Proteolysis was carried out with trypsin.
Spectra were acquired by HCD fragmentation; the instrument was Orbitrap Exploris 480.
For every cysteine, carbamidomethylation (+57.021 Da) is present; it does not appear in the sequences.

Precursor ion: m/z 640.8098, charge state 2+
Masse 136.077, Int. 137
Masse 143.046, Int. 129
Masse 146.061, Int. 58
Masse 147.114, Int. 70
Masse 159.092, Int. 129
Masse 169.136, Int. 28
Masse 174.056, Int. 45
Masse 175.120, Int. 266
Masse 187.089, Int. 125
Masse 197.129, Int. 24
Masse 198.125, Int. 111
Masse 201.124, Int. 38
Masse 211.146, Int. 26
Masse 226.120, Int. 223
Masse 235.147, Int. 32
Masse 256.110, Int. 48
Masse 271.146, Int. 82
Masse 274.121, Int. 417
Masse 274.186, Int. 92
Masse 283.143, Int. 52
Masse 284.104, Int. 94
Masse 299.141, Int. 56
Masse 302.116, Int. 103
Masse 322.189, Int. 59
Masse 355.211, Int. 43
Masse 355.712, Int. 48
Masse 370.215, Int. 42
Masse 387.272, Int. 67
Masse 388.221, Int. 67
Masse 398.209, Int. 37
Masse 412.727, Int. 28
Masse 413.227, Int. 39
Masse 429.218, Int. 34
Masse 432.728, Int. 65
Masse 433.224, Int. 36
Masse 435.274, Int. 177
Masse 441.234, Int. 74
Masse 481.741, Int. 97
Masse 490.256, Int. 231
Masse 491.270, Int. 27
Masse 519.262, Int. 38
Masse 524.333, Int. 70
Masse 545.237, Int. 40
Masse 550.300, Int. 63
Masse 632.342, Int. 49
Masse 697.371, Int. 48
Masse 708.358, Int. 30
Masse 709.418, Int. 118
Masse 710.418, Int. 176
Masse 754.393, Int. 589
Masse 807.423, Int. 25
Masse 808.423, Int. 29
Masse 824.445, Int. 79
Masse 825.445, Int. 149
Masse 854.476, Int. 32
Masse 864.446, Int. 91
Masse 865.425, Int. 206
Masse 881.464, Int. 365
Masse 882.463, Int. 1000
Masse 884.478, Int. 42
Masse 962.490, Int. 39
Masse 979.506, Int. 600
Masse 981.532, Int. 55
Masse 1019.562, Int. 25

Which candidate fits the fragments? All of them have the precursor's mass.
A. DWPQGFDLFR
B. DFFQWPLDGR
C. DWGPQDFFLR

A = DWPQGFDLFR.

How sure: confident, 99%
Assigned peaks: imm(W) (159.092); y1 (175.120); internal PQ-CO (198.125); internal PQ (226.120); a2 (274.121); internal PQG (283.143); b2-H2O (284.104); b2 (302.116); y2 (322.189); y7-H2O++ (432.728); y3 (435.274); y8-NH3++ (481.741); y8++ (490.256); internal PQGFD (545.237); y4 (550.300); y5 (697.371); y6 (754.393); y7-H2O (864.446); y7-NH3 (865.425); y8 (979.506)